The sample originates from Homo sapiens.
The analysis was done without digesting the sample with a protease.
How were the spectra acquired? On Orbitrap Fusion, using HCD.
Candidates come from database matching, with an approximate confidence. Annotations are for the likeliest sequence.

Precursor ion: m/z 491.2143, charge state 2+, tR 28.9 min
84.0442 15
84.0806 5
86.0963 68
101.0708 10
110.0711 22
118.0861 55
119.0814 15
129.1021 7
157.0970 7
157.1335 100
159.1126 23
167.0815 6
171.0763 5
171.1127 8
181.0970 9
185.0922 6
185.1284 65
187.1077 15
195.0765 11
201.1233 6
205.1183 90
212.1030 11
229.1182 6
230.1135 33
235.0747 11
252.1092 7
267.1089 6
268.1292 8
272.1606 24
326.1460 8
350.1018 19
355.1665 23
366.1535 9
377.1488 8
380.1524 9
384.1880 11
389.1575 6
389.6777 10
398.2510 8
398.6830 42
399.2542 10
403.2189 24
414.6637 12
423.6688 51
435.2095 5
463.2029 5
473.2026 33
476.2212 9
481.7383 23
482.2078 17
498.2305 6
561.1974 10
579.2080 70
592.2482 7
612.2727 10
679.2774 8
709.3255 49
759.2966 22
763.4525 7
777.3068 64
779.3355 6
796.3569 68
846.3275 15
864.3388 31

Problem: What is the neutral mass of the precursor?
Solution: 980.414 Da; that is (m/z − 1.00728) times 2.

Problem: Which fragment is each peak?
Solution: 84.0442 (immonium Q-NH3), 101.0708 (immonium Q), 118.0861 (y1), 187.1077 (y2-H2O), 205.1183 (y2), 212.1030 (b2-H2O), 230.1135 (b2), 350.1018 (internal M[+15.9949]SD), 377.1488 (b3), 403.2189 (y4), 482.2078 (parent-H2O++), 561.1974 (b5-H2O), 579.2080 (b5), 759.2966 (b7-H2O), 777.3068 (b7), 846.3275 (b8-H2O), 864.3388 (b8)

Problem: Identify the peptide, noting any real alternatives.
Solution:
- TQM[+15.9949]SDPTSV [0.99]